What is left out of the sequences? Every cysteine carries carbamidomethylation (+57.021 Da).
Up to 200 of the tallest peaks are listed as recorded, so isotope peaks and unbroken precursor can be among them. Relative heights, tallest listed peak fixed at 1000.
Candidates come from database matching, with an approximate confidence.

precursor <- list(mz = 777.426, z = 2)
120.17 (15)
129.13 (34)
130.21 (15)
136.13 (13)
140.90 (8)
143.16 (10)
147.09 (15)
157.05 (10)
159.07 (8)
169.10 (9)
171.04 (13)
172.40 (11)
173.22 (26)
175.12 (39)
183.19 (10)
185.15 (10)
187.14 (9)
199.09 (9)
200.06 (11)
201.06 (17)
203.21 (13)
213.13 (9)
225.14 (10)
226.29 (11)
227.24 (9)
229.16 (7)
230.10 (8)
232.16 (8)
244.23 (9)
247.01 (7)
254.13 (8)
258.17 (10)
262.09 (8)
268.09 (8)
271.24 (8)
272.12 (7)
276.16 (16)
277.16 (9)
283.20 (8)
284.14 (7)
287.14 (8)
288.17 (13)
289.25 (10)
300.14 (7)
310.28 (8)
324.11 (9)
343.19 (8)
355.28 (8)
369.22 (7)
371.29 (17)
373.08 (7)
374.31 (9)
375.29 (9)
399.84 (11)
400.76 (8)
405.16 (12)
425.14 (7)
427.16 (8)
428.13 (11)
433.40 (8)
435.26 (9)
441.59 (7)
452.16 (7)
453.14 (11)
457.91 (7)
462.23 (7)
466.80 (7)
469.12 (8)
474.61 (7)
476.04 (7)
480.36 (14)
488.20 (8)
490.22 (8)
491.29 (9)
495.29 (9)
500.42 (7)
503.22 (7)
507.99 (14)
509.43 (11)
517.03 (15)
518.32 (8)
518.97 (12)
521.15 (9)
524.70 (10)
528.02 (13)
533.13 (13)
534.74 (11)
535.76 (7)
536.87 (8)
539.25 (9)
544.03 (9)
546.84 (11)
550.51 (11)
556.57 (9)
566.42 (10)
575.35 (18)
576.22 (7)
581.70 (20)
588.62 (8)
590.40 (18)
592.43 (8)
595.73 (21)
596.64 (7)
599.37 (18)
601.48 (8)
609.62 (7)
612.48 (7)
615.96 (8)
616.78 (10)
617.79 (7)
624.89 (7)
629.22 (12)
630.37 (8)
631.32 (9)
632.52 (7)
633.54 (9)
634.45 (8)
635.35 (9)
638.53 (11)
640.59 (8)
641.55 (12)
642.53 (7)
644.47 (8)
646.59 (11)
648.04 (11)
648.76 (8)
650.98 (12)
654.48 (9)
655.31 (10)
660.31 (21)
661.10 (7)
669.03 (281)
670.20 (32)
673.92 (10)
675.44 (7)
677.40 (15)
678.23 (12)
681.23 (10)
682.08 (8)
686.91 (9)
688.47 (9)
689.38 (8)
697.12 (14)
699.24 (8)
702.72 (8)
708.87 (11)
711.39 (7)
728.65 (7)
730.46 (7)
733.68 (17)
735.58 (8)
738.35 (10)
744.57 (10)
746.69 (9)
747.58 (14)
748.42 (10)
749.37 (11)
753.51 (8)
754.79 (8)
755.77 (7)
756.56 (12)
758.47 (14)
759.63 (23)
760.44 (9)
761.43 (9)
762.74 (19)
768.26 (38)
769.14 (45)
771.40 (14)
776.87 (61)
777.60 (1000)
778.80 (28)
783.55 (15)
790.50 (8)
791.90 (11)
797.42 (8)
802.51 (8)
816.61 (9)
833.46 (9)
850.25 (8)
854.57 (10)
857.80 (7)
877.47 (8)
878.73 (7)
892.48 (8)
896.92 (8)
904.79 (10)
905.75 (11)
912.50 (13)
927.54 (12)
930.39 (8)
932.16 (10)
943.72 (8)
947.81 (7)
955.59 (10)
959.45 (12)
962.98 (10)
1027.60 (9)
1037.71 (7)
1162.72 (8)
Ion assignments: 173.22 is a2+, 175.12 is y1+, 258.17 is b3+, 288.17 is y2+, 371.29 is b4+, 462.23 is y4+, 599.37 is y5+, 768.26 is precursor-H2O++, 771.40 is b7+, 912.50 is y8+, 955.59 is b9+
Top candidate: SLGIRDELAHSSIR, probability 0.99
Cleavages seen: 8 of 13
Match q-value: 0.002
Source protein: Cysteine desulfurase IscS (iscS, P57657)
Protein positions: 341-354
Measured neutral mass: 1552.837 Da
Order taken from the database: S1-G3, R5-D6, L8-A9

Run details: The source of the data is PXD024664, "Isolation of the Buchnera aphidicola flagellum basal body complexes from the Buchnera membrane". Source species: Buchnera aphidicola str. APS (Acyrthosiphon pisum). Sample details: strain: APS (symbiont of Acyrthosiphon pisum); material: Buchnera cells isolated from pea aphids; host: Acyrthosiphon pisum line LSR1, 4th instar. Proteins were proteolysed with trypsin. Instrument used: Orbitrap Fusion. The fragment scans are low resolution (about ±0.5 m/z).